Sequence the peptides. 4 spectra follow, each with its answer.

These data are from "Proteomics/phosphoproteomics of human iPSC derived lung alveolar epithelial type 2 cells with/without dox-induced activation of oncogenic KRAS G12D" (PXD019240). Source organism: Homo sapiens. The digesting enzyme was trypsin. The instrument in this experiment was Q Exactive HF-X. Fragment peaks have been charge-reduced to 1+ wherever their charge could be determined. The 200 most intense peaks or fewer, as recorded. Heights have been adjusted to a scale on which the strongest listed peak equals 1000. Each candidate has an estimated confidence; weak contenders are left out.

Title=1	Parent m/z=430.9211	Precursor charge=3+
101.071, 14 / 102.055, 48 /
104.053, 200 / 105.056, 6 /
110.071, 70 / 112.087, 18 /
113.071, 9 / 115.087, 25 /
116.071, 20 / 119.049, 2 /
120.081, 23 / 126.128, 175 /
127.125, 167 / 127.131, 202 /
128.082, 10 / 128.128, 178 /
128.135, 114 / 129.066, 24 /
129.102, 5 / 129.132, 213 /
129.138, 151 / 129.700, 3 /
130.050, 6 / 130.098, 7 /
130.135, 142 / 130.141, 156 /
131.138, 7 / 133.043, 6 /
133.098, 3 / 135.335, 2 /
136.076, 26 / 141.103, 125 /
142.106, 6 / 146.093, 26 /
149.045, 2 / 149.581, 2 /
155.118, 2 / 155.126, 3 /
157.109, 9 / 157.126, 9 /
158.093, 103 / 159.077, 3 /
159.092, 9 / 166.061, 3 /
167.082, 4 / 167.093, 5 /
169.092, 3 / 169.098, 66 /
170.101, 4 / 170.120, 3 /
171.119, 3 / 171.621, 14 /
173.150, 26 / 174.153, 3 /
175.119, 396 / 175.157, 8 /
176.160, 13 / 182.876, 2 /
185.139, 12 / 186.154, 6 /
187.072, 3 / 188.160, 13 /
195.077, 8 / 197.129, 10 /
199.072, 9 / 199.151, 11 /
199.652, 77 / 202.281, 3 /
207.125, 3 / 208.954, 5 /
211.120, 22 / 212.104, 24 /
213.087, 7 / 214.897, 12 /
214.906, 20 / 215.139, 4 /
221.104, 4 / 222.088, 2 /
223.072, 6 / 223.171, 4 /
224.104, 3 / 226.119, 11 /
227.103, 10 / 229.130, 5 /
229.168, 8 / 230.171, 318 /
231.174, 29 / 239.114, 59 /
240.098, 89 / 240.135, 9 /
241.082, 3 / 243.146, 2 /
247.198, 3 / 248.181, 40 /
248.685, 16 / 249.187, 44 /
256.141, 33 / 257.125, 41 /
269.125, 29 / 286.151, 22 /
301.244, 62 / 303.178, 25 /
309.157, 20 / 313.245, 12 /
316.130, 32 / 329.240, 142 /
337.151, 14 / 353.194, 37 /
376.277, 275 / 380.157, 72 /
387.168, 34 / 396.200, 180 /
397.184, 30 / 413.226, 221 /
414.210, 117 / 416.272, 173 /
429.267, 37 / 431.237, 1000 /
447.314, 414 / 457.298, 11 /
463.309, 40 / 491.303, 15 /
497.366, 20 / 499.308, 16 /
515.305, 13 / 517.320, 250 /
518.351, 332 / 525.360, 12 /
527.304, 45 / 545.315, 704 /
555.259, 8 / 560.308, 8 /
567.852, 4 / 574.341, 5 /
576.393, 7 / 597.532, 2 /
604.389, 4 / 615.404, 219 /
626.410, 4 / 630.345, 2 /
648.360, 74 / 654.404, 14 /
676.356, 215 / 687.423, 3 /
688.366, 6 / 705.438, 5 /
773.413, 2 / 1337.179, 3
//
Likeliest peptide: [TMT6plex]-VSEMPAAK[TMT6plex]
Est. probability: 99%
Calculated mass: 1289.7419 Da | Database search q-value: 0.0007 | Protein's organism: Homo sapiens
Fragment matches: 102.055 immonium E, 104.053 immonium M, 105.056 immonium M 13C, 126.128 reporter ion, 127.125 reporter ion, 127.131 reporter ion, 128.128 reporter ion, 128.135 reporter ion, 129.132 reporter ion, 129.138 reporter ion, 130.135 reporter ion, 130.141 reporter ion, 131.138 reporter ion, 141.103 int(PA-28), 142.106 int(PA-28) 13C, 169.098 int(PA), 170.101 int(PA) 13C, 230.171 intact tag, 231.174 intact tag 13C, 240.135 int(PAA), 301.244 a1, 329.240 b1, 376.277 y1, 416.272 b2, 447.314 y2, 517.320 a3, 518.351 y3, 527.304 b3-18, 545.315 b3, 615.404 y4, 648.360 a4, 676.356 b4, 773.413 b5

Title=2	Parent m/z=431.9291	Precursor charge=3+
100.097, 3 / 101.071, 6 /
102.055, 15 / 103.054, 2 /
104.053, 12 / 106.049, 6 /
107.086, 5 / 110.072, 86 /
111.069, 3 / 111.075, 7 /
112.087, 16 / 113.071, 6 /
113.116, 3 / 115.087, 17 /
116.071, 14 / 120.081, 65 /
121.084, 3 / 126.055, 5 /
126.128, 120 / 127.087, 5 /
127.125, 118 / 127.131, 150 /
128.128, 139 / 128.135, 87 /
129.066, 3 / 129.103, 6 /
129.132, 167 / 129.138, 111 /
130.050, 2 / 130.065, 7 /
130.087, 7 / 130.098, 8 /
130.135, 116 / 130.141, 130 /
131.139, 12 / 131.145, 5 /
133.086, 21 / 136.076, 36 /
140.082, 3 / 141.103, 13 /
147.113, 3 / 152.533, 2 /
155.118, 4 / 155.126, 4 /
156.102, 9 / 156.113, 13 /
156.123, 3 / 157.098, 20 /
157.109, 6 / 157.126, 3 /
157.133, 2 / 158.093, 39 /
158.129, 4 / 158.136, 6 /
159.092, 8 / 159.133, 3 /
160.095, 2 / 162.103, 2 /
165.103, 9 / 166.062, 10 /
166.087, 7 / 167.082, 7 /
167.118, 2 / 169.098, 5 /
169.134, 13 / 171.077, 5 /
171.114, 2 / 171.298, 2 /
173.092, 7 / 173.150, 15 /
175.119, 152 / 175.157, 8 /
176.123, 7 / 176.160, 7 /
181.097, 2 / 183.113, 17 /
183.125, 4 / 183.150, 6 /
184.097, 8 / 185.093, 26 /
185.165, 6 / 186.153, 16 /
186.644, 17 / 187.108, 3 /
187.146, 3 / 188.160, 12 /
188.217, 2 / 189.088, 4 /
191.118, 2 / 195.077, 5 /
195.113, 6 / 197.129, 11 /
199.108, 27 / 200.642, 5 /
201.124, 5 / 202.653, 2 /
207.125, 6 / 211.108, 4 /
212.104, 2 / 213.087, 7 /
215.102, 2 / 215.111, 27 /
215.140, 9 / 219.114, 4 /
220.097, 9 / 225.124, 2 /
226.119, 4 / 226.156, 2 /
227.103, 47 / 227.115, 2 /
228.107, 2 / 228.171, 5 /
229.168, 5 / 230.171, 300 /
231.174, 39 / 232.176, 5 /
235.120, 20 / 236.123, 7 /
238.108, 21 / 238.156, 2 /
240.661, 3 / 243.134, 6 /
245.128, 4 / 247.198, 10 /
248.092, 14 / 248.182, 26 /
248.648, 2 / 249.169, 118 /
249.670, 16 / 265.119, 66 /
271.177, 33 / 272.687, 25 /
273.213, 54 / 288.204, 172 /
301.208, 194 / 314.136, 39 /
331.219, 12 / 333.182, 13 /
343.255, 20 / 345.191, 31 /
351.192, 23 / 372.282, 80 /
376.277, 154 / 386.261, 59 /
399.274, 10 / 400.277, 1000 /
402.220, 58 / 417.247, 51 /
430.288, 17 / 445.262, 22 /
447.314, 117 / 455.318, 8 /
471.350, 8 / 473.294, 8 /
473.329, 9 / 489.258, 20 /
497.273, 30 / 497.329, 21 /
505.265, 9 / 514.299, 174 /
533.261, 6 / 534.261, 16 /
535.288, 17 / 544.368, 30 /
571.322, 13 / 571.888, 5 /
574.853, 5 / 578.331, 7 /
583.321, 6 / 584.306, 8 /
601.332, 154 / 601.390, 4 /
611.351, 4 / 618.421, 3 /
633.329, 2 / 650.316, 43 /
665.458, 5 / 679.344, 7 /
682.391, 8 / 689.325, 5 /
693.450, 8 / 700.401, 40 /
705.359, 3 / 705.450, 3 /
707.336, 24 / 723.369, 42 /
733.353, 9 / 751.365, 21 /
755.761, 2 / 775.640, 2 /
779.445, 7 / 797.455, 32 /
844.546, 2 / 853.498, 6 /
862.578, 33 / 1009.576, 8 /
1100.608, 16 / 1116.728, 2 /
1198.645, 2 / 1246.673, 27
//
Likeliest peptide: [TMT6plex]-AVPPVSPELR
Est. probability: 99%
Calculated mass: 1292.7655 Da | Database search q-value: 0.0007 | Protein's organism: Homo sapiens
Fragment matches: 102.055 immonium E, 112.087 immonium R-17, 126.128 reporter ion, 127.125 reporter ion, 127.131 reporter ion, 128.128 reporter ion, 128.135 reporter ion, 129.132 reporter ion, 129.138 reporter ion, 130.135 reporter ion, 130.141 reporter ion, 131.139 reporter ion, 131.145 reporter ion, 157.098 int(SP-28), 157.109 y1-18, 158.093 y1-17, 167.082 int(SP-18), 167.118 int(PP-28), 169.098 int(VS-18), 169.134 int(VP-28), 175.119 y1, 176.123 y1 13C, 185.093 int(SP), 187.108 int(VS), 195.113 int(PP), 197.129 int(VP), 199.108 int(PE-28), 215.140 int(EL-28), 225.124 int(EL-18), 227.103 int(PE), 228.107 int(PE) 13C, 230.171 intact tag, 231.174 intact tag 13C, 232.176 intact tag 13C2, 243.134 int(EL), 248.648 y4-18^2, 271.177 y2-17, 273.213 a1, 288.204 y2, 301.208 b1, 314.136 int(SPE), 372.282 a2, 400.277 b2, 417.247 y3, 497.273 y4-17, 497.329 b3, 514.299 y4, 583.321 y5-18, 584.306 y5-17, 601.332 y5, 665.458 a5, 682.391 y6-18, 693.450 b5, 700.401 y6, 779.445 y7-18, 797.455 y7

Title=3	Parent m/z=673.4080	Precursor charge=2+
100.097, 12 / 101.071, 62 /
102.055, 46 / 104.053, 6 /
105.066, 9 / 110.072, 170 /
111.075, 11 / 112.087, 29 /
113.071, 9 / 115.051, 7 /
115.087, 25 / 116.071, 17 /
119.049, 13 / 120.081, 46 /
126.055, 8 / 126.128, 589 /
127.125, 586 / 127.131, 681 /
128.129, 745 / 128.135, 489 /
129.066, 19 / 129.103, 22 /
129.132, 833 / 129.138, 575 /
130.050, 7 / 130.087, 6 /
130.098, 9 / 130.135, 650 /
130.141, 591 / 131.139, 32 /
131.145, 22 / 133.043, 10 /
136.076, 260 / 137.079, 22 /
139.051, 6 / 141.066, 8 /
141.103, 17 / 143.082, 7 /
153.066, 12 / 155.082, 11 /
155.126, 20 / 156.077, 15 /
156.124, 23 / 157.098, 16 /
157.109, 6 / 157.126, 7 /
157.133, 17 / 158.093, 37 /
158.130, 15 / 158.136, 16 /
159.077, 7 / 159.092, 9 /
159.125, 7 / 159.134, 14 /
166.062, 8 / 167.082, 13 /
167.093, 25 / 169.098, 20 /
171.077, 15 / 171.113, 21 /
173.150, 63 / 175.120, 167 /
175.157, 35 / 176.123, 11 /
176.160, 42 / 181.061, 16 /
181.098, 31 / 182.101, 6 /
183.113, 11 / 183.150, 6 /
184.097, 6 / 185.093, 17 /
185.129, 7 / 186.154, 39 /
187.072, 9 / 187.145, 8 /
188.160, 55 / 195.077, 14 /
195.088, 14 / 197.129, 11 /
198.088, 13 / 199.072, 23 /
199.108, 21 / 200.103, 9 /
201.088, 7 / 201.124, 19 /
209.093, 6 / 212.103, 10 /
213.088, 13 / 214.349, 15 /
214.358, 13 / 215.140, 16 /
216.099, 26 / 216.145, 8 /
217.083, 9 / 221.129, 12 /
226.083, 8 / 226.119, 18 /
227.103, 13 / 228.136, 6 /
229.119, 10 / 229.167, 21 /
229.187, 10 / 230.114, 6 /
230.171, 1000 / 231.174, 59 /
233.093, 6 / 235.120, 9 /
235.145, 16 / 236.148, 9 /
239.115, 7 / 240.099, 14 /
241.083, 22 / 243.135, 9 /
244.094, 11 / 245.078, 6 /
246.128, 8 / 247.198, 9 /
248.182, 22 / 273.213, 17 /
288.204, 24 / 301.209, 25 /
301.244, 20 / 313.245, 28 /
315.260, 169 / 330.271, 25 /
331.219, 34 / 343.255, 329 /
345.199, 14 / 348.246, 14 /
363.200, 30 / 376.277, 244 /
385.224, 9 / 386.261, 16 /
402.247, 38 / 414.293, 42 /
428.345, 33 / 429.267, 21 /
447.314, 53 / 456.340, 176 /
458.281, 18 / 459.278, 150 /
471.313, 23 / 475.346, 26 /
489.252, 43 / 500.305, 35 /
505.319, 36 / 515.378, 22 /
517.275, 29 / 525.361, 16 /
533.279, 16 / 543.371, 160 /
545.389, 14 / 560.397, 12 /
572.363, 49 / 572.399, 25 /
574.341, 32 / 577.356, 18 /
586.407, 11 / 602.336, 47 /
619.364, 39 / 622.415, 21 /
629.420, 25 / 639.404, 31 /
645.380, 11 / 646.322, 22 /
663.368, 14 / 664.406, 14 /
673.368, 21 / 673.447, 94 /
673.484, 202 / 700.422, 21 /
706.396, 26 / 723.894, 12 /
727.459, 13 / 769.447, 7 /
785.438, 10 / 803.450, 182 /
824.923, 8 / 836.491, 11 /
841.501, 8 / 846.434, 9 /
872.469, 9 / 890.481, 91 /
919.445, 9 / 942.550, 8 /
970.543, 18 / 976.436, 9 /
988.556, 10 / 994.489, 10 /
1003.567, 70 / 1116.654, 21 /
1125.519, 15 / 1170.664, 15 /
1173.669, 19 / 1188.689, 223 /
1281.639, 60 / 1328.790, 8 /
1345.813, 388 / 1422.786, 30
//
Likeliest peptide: [TMT6plex]-LLSPSNEK[TMT6plex]
Est. probability: 99%
Calculated mass: 1344.8019 Da | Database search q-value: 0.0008 | Protein's organism: Homo sapiens
Fragment matches: 102.055 immonium E, 126.128 reporter ion, 127.125 reporter ion, 127.131 reporter ion, 128.129 reporter ion, 128.135 reporter ion, 129.132 reporter ion, 129.138 reporter ion, 130.135 reporter ion, 130.141 reporter ion, 131.139 reporter ion, 131.145 reporter ion, 230.171 intact tag, 231.174 intact tag 13C, 315.260 a1, 343.255 b1, 376.277 y1, 428.345 a2, 456.340 b2, 505.319 y2, 515.378 a3, 525.361 b3-18, 543.371 b3, 602.336 y3-17, 619.364 y3, 622.415 b4-18, 664.406 parent-18^2, 706.396 y4, 727.459 b5, 785.438 y5-18, 803.450 y5, 841.501 b6, 872.469 y6-18, 890.481 y6, 942.550 a7, 970.543 b7, 1003.567 y7, 1345.813 parent

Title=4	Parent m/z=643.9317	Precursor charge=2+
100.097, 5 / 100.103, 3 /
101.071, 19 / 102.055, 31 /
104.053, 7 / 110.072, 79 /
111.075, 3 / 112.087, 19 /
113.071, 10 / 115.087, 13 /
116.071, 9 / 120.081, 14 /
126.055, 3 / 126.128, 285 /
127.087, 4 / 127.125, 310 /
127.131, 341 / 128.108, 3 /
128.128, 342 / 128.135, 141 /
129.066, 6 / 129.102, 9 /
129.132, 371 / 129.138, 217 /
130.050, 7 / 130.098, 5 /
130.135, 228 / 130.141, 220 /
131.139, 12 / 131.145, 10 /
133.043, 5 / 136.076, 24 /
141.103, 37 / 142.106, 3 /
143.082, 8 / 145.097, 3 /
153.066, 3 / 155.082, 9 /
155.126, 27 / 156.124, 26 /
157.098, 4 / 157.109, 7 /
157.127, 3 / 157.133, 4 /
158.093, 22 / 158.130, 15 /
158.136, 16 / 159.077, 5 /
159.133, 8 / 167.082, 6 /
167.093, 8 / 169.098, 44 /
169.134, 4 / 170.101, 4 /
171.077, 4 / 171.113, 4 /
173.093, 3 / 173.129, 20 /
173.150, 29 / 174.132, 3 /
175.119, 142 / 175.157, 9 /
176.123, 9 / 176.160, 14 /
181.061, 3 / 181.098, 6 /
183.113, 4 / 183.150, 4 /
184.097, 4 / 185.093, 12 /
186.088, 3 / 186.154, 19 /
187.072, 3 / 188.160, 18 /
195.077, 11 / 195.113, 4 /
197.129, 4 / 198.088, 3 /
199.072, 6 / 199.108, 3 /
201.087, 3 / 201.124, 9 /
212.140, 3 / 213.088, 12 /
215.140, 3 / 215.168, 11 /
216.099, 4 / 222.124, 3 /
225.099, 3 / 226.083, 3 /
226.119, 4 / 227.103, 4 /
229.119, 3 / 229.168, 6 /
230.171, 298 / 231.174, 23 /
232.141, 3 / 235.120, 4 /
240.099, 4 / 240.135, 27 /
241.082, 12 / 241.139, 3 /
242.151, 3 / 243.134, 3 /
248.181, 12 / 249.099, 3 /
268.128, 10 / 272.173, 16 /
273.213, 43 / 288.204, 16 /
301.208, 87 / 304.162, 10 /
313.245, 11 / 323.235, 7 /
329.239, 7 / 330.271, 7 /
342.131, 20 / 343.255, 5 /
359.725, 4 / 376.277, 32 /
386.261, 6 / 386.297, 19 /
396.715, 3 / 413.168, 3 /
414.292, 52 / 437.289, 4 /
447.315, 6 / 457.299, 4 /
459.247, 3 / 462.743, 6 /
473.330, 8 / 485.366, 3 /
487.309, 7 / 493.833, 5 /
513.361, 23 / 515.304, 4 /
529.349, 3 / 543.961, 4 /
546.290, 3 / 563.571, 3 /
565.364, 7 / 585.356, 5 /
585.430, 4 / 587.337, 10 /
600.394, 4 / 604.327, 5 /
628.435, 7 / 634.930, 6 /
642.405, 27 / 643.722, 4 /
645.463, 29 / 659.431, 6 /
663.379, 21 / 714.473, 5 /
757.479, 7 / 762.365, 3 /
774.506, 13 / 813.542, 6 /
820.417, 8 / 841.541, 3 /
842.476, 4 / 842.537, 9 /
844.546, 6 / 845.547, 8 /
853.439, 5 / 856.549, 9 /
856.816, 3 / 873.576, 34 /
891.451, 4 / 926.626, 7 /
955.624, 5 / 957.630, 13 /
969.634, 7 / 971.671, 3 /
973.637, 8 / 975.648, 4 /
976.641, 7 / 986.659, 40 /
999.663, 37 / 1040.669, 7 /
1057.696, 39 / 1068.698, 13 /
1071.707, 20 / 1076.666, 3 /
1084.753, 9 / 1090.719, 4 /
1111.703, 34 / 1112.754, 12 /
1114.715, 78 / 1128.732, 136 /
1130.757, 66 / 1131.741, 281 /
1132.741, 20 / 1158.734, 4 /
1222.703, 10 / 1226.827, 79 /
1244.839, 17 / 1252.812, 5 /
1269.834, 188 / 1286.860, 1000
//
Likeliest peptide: [TMT6plex]-AIVEK[TMT6plex]LR
Est. probability: 95%
Calculated mass: 1285.8488 Da | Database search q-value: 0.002 | Protein's organism: Homo sapiens
Fragment matches: 102.055 immonium E, 112.087 immonium R-17, 126.128 reporter ion, 127.125 reporter ion, 127.131 reporter ion, 128.128 reporter ion, 128.135 reporter ion, 129.132 reporter ion, 129.138 reporter ion, 130.135 reporter ion, 130.141 reporter ion, 131.139 reporter ion, 131.145 reporter ion, 157.109 y1-18, 158.093 y1-17, 175.119 y1, 176.123 y1 13C, 230.171 intact tag, 231.174 intact tag 13C, 273.213 a1, 288.204 y2, 301.208 b1, 386.297 a2, 414.292 b2, 437.289 y5^2, 485.366 a3, 493.833 y6^2, 513.361 b3, 628.435 y3-17, 634.930 parent-18^2, 757.479 y4-17, 774.506 y4, 856.549 y5-17, 873.576 y5, 969.634 y6-17, 971.671 a5, 986.659 y6, 999.663 b5, 1084.753 a6, 1112.754 b6, 1286.860 parent